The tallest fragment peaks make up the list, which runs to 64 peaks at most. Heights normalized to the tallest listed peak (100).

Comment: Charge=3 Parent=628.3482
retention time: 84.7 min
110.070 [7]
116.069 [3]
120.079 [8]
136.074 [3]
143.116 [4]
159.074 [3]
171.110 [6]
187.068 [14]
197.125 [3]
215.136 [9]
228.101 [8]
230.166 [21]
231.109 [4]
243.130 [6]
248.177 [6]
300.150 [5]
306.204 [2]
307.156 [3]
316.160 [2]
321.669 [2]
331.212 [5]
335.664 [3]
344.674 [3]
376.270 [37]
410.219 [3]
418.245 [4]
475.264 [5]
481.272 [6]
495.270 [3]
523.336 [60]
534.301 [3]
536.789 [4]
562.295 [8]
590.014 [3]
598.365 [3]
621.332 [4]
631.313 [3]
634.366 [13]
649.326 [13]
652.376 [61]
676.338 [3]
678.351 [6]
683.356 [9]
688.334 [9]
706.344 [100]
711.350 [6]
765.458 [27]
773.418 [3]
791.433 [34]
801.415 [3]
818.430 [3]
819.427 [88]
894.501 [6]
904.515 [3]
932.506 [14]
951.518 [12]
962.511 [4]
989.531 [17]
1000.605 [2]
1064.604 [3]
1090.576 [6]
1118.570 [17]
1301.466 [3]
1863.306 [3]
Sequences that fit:
- [TMT6plex]-TSGSSGLLGEIEFK[TMT6plex], 99%
Cleavages seen: 13 of 13; Protein match: Brefeldin A-inhibited guanine nucleotide-exchange protein 3 (Arfgef3, Q3UGY8); Residues the ladder does not order: none
Peak assignments:
376.270 y1
523.336 y2
652.376 y3
765.458 y4
894.501 y5
951.518 y6
1064.604 y7
331.212 b1
418.245 b2
475.264 b3
562.295 b4
649.326 b5
706.344 b6
819.427 b7
932.506 b8
989.531 b9
1118.570 b10
634.366 y3-18
631.313 b5-18
688.334 b6-18
801.415 b7-18
534.301 a4
621.332 a5
678.351 a6
791.433 a7
904.515 a8
1090.576 a10
143.116 GL-28 internal
159.074 GE-28 internal
171.110 GL internal
187.068 GE internal
215.136 EI-28 internal
243.130 EI internal
300.150 LGE internal
120.079 imm. F
230.166 whole tag

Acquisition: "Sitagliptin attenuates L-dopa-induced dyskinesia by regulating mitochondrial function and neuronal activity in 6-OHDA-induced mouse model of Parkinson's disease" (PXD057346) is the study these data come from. The sample analysed here came from Mus musculus. Sample conditions: run type: fraction series; material: striatum; mixed conditions: vehicle + L-dopa and sitagliptin + L-dopa; fraction: fraction 03. Enzymatic digestion was performed using trypsin. Fragmentation was carried out by HCD, with Orbitrap Exploris 240 as the instrument.